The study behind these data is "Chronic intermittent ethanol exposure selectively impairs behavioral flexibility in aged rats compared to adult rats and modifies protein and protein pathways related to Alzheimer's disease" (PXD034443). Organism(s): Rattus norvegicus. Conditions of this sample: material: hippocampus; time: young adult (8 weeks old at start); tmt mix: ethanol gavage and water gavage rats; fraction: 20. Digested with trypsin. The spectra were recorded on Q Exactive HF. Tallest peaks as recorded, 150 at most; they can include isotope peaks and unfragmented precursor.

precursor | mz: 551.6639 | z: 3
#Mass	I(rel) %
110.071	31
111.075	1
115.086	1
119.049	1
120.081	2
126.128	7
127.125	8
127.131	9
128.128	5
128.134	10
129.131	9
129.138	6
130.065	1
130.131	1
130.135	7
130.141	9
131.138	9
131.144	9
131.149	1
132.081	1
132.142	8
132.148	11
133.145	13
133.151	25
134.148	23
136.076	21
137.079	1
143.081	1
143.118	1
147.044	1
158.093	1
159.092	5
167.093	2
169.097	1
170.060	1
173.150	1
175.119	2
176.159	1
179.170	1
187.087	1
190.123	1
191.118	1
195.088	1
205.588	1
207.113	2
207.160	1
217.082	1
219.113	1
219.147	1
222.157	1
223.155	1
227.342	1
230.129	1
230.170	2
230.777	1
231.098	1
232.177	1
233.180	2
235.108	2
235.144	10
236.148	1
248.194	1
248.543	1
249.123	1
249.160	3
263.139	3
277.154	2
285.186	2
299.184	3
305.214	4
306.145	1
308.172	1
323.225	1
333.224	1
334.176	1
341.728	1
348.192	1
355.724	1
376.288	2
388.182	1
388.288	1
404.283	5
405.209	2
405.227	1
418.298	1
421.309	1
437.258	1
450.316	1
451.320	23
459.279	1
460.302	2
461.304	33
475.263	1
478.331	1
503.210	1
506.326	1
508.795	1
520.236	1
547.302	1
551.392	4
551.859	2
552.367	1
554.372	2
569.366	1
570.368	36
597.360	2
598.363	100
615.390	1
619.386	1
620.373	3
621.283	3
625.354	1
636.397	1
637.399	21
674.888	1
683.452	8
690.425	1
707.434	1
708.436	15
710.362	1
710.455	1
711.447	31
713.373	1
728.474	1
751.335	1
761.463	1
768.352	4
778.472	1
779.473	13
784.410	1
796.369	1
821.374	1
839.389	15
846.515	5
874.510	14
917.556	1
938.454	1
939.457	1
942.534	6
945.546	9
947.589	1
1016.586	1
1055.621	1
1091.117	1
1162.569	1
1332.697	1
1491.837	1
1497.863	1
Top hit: (tmtpro)-VGHLYAAWK(tmtpro)
Match confidence: 0.99
PTMs: a TMTpro tag on the N-terminus and a TMTpro tag on K9
Formula: C67[13C]14H123N15[15N]4O17
Monoisotopic mass: 1651.9695 Da
Backbone bonds with an ion: 8 of 8
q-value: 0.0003
Protein: Hyaluronan and proteoglycan link protein 2 (Hapln2, Q9ESM2)
Organism: Rattus norvegicus
Neutral mass: 1651.970 Da
Residues the ladder does not order: none
Labelled peaks: imm. H = 110.071; imm. H isotope = 111.075; int. AA-CO = 115.086; tag reporter = 126.128; tag reporter = 127.125; tag reporter = 127.131; tag reporter = 128.128; tag reporter = 128.134; tag reporter = 129.131; tag reporter = 129.138; tag reporter = 130.131; tag reporter = 130.135; tag reporter = 130.141; tag reporter = 131.138; tag reporter = 131.144; tag reporter = 131.149; tag reporter = 132.142; tag reporter = 132.148; tag reporter = 133.145; tag reporter = 133.151; tag reporter = 134.148; imm. Y = 136.076; imm. Y isotope = 137.079; int. AA = 143.081; imm. W = 159.092; int. GH-CO = 167.093; int. GH = 195.088; int. YA-CO = 207.113; int. YA = 235.108; int. LY-CO = 249.160; int. LY = 277.154; whole tag = 305.214; int. YAA = 306.145; int. GHL = 308.172; int. LYA = 348.192; a1 = 376.288; b1 = 404.283; y1 = 451.320; b2 = 461.304; b7++ = 508.795; a3 = 570.368; b3 = 598.363; y2-H2O = 619.386; y2-NH3 = 620.373; y8++ = 625.354; y2 = 637.399; a4 = 683.452; y3-H2O = 690.425; y3 = 708.436; b4 = 711.447; y4-H2O = 761.463; y4 = 779.473; a5 = 846.515; b5 = 874.510; a6 = 917.556; y5 = 942.534; b6 = 945.546; b7 = 1016.586; y6 = 1055.621